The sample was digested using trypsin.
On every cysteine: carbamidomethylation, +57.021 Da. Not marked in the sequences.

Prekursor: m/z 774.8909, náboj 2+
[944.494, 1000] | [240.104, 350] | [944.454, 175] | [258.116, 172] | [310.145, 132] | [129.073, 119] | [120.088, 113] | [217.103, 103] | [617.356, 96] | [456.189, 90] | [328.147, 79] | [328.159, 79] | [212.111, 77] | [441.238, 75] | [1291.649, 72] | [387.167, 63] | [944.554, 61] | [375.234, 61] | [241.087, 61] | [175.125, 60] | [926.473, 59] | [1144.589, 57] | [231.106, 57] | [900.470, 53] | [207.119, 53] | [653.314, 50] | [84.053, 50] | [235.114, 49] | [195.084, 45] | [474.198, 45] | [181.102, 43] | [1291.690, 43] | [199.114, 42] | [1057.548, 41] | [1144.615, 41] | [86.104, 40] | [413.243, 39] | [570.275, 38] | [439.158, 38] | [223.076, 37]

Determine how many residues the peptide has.
13 residues.

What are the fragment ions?
175.13 y1, 240.10 b2-H2O, 241.09 b2-NH3, 258.12 b2, 328.15 int(PTE), 375.23 y3, 387.17 b3-H2O, 441.24 int(IPTE), 474.20 b4-H2O, 570.28 int(PTEIE), 617.36 y5, 926.47 y8-H2O, 944.49 y8, 1057.55 y9, 1144.62 y10, 1291.69 y11

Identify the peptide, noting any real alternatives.
EQFSIPTEIETVR
Probability: 99%